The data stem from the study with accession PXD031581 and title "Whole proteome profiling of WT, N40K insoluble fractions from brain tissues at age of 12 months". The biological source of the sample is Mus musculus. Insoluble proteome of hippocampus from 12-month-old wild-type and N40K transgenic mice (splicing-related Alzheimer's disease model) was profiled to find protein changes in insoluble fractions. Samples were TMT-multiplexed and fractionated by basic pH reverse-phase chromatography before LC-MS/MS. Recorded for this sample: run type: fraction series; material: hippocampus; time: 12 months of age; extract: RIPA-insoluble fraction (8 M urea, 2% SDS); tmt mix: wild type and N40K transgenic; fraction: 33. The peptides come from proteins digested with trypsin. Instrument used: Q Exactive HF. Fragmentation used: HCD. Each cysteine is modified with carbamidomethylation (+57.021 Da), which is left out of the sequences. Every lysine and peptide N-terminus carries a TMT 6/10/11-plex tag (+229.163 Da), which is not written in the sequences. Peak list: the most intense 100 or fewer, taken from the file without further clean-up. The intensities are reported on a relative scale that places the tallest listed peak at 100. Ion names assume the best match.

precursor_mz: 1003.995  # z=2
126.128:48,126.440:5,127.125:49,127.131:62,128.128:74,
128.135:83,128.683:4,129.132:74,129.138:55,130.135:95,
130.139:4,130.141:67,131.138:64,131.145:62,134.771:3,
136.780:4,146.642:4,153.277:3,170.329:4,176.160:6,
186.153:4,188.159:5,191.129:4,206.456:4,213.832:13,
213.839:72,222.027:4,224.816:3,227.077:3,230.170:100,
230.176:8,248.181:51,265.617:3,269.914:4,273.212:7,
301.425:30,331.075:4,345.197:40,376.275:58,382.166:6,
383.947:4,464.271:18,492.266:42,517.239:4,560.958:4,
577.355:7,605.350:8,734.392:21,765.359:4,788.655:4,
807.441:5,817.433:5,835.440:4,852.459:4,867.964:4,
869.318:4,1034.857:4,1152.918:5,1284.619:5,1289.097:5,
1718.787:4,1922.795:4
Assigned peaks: {"376.28": "y(1) +K", "345.20": "b(1) +D", "492.27": "b(2) +F", "605.35": "b(3) +I", "734.39": "b(4) +E", "835.44": "b(5) +T", "817.43": "b(5)-H2O", "464.27": "a(2)", "577.36": "a(3)", "807.44": "a(5)", "230.17": "cleaved tag", "126.13": "tag reporter", "127.13": "tag reporter", "127.13": "tag reporter", "128.13": "tag reporter", "128.14": "tag reporter", "129.13": "tag reporter", "129.14": "tag reporter", "130.14": "tag reporter", "130.14": "tag reporter", "130.14": "tag reporter", "131.14": "tag reporter", "131.15": "tag reporter"}
Sequence: DFIETQM[Oxidation]ENYDK
Confidence: confident, 99%
Modified residues: oxidation on M7
Theoretical neutral mass: 2005.9709 Da
Explained intensity: 77%
Backbone bonds with an ion: 6 of 11
Species: Mus musculus
Precursor neutral mass: 2005.975 Da
Order not shown by the fragments: Q6-D11